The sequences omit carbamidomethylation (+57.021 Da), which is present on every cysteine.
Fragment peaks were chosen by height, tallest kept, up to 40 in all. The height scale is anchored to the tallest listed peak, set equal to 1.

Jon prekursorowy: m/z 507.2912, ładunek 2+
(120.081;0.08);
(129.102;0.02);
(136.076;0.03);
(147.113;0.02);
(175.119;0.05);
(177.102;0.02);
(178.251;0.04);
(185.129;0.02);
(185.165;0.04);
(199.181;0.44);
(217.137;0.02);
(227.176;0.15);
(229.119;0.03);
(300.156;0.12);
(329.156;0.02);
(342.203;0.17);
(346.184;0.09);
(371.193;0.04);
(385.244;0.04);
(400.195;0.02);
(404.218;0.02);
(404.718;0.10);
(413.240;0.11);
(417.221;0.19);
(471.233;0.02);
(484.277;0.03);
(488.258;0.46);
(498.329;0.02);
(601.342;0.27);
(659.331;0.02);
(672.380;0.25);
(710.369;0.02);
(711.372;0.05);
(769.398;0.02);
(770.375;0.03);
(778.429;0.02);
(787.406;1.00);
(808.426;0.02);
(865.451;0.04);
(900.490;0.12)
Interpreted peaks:
m/z 175.12: y1
m/z 346.18: y3
m/z 417.22: y4
m/z 488.26: y5
m/z 601.34: y6
m/z 672.38: y7
m/z 787.41: y8
m/z 900.49: y9
m/z 227.18: b2
m/z 342.20: b3
m/z 413.24: b4
m/z 329.16: y3-NH3
m/z 400.20: y4-NH3
m/z 471.23: y5-NH3
m/z 769.40: y8-H2O
m/z 770.38: y8-NH3
m/z 199.18: a2
m/z 385.24: a4
m/z 185.13: internal-AL
m/z 229.12: internal-LD
m/z 300.16: internal-LDA
m/z 371.19: internal-DALA
What it could be:
  LLDALAAGNR [0.99]
PTMs: none; Elemental formula: C43H76N14O14; Calculated monoisotopic mass: 1012.5665 Da; Mass error: +1.3 ppm; Intensity explained: 86%; Cleavages seen: 8 of 9; Measured neutral mass: 1012.568 Da; Order taken from the database: G8-N9

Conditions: Material from Moorella thermoacetica ATCC 39073 was analysed. Sample details: strain: ATCC 39073. Proteins were cut into peptides with trypsin. Instrument: Orbitrap Fusion Lumos; fragmentation: HCD.